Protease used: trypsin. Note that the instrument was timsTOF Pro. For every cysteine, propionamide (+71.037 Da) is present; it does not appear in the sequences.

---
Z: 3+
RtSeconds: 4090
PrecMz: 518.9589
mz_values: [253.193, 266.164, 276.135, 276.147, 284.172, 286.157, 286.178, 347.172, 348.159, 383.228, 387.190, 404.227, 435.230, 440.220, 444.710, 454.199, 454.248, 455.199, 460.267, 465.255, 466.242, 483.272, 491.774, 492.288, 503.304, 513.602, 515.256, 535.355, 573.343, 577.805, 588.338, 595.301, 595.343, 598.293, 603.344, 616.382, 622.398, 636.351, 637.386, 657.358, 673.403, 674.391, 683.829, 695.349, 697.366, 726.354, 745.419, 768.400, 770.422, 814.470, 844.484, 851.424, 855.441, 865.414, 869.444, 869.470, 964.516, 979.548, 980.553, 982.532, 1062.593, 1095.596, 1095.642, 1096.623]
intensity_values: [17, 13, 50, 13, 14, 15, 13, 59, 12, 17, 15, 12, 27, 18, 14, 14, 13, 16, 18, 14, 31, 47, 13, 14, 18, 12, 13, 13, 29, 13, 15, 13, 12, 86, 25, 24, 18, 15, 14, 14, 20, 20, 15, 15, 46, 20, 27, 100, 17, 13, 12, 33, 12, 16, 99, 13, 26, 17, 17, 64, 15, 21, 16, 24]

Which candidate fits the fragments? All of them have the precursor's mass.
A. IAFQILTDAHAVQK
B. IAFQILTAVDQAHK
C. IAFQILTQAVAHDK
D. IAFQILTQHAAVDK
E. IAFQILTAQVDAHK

IAFQILTAVDQAHK, labeled B. Matched b and y ions by option: 7 for A, 11 for B, 7 for C, 7 for D and 9 for E.

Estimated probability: 99%
Peak annotations:
mz,ion
276.135,internal FQ
284.172,y2
286.178,internal LTA
347.172,internal AFQ
387.190,internal TAVD
435.230,y8++
465.255,y4-H2O
466.242,y4-NH3
483.272,y4
491.774,y9++
573.343,b5
598.293,y5
603.344,y11-H2O++
697.366,y6
768.400,y7
851.424,y8-H2O
869.444,y8
964.516,y9-H2O
982.532,y9
1095.596,y10